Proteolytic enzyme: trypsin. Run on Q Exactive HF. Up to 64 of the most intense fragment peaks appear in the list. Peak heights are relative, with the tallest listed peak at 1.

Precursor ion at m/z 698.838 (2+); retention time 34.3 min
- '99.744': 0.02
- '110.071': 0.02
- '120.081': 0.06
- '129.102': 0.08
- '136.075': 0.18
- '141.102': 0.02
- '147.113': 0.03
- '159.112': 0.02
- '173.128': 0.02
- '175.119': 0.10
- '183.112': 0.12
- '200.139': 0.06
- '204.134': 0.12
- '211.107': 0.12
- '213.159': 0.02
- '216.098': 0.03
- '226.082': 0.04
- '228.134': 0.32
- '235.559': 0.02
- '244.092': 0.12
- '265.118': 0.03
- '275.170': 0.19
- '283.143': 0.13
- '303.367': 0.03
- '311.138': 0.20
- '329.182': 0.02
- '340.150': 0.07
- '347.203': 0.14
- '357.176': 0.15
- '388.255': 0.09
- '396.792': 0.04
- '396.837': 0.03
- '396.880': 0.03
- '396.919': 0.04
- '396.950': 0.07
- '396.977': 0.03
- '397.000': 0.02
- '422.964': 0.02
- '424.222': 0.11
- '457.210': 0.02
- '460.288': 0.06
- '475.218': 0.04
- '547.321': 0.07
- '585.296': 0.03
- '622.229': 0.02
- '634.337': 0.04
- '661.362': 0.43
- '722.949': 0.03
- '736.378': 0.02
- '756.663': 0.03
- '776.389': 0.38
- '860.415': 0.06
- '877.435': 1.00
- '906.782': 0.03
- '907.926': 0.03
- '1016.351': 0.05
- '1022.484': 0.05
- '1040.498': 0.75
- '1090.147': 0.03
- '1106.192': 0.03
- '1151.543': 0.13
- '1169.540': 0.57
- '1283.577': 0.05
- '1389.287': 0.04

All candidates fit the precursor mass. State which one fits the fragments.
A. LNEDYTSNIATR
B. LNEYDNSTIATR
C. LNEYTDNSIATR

It is C, LNEYTDNSIATR.

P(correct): 99%
Matched peaks: {"175.119": "y1", "347.203": "y3", "460.288": "y4", "547.321": "y5", "661.362": "y6", "776.389": "y7", "877.435": "y8", "1040.498": "y9", "1169.540": "y10", "1283.577": "y11", "228.134": "b2", "357.176": "b3", "860.415": "y8-NH3", "1022.484": "y9-H2O", "211.107": "b2-NH3", "340.150": "b3-NH3", "200.139": "a2", "329.182": "a3", "216.098": "NE-CO internal", "226.082": "NE-H2O internal", "244.092": "NE internal", "265.118": "YT internal", "136.075": "imm Y"}